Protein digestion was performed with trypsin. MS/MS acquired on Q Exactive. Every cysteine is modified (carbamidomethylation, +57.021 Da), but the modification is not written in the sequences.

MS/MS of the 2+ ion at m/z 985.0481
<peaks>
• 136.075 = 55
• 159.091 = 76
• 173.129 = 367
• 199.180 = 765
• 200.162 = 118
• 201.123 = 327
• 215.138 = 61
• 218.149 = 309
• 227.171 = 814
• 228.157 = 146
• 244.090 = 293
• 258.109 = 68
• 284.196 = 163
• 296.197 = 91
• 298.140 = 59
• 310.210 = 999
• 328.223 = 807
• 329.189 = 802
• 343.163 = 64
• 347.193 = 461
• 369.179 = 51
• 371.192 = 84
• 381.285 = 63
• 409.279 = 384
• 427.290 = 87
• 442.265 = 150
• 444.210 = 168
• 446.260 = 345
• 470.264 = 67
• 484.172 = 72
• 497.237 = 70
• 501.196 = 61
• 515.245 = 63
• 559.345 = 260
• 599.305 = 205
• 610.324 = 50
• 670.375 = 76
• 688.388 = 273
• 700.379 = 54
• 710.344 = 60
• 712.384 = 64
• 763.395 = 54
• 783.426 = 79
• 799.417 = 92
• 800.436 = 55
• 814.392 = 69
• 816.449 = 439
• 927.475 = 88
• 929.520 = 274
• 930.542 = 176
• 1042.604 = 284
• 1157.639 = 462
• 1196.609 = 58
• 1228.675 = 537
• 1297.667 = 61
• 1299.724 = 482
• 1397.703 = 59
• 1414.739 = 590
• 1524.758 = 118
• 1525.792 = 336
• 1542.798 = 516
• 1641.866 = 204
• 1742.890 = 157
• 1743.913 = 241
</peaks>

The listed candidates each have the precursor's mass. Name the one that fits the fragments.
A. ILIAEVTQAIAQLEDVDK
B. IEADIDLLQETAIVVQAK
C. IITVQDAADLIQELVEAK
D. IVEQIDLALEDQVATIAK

Option C, IITVQDAADLIQELVEAK.

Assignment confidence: very high
Fragment assignments: a2 at 199.18; y2-NH3 at 201.12; int IT at 215.14; y2 at 218.15; b2 at 227.17; int QE at 258.11; b3-H2O at 310.21; b3 at 328.22; int VQD at 343.16; y3 at 347.19; int IQE at 371.19; b4-H2O at 409.28; b4 at 427.29; int ITVQ at 442.27; int TVQD at 444.21; y4 at 446.26; y5 at 559.35; b6 at 670.38; y6 at 688.39; y14-NH3++ at 763.40; y7-NH3 at 799.42; y7 at 816.45; b9 at 927.48; y8 at 929.52; y9 at 1042.60; y10 at 1157.64; y11 at 1228.68; y12 at 1299.72; y13-NH3 at 1397.70; y13 at 1414.74; y14 at 1542.80; y15 at 1641.87